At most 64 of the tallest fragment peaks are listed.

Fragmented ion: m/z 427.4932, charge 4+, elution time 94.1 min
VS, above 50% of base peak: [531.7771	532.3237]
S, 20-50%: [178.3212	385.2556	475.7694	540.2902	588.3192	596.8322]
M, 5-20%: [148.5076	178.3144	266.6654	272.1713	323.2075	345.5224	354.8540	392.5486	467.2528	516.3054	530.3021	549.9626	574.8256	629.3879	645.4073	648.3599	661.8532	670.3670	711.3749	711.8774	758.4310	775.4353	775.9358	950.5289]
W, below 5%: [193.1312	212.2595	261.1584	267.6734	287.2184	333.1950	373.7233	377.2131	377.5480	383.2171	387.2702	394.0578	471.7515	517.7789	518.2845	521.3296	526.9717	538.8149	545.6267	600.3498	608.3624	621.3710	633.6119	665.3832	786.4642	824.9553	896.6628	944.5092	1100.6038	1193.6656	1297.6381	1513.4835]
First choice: LRHPSGVWEIFIPR - 75%; alternatively LRHPSGVWELFIPR - 25%
The I/L forms fit the peaks equally well.
Neutral mass: 1705.944 Da
Marked peaks, taking the likeliest candidate:
  193.1312 y3++
  261.1584 int(IF)
  266.6654 y4++
  272.1713 y2+
  287.2184 c2+
  323.2075 y5++
  333.1950 c6++
  354.8540 b9+++
  385.2556 y3+
  392.5486 b10+++
  467.2528 b8++
  475.7694 c8++
  516.3054 z4+
  521.3296 c4+
  530.3021 y8++
  531.7771 b9++
  532.3237 y4+
  540.2902 c9++
  588.3192 b10++
  596.8322 c10++
  608.3624 c5+
  629.3879 z5+
  645.4073 y5+
  648.3599 b6+
  661.8532 b11++
  665.3832 c6+
  670.3670 c11++
  711.3749 z12++
  711.8774 z12++ 13C
  758.4310 z6+
  775.4353 c13++
  775.9358 c13++ 13C
  944.5092 z7+
  950.5289 c8+
  1100.6038 z9+

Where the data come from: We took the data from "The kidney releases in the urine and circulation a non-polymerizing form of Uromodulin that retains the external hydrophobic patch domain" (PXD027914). Protease used: trypsin. Fragment ions were generated by EThcD.